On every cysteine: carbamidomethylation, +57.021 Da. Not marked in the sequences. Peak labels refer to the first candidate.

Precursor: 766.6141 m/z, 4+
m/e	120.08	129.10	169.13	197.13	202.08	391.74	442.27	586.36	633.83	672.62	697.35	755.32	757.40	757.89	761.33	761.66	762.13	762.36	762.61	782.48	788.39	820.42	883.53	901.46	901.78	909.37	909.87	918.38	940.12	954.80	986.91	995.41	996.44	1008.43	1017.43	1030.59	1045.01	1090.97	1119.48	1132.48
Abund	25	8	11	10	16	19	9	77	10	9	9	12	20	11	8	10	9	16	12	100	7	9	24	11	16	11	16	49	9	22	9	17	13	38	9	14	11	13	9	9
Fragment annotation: 586.36 -> y_5; 782.48 -> y_7; 391.74 -> y_7^2; 883.53 -> y_8; 442.27 -> y_8^2; 1030.59 -> y_9; 788.39 -> y_14^2; 1045.01 -> y_19^2; 820.42 -> y_22^3; 901.46 -> y_24^3; 954.80 -> y_25^3; 202.08 -> b_2; 918.38 -> b_16^2; 1017.43 -> b_18^2; 1090.97 -> b_19^2; 129.10 -> y_1-18; 909.37 -> b_16-18^2; 909.87 -> b_16-17^2; 1008.43 -> b_18-18^2; 1132.48 -> b_20-18^2; 762.36 -> p-17^4; 169.13 -> internal PV-28; 197.13 -> internal PV; 120.08 -> imm F; 762.61 -> p-17^4 M+1
Putative IDs:
- SNCDQLEKPSVETPPDPTFTPVPIQTK with a calcium ion in place of two protons (+37.947 Da); the site is not settled [40%]

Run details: Cleavage enzyme: trypsin. Data were collected with HCD fragmentation on Orbitrap Fusion Lumos.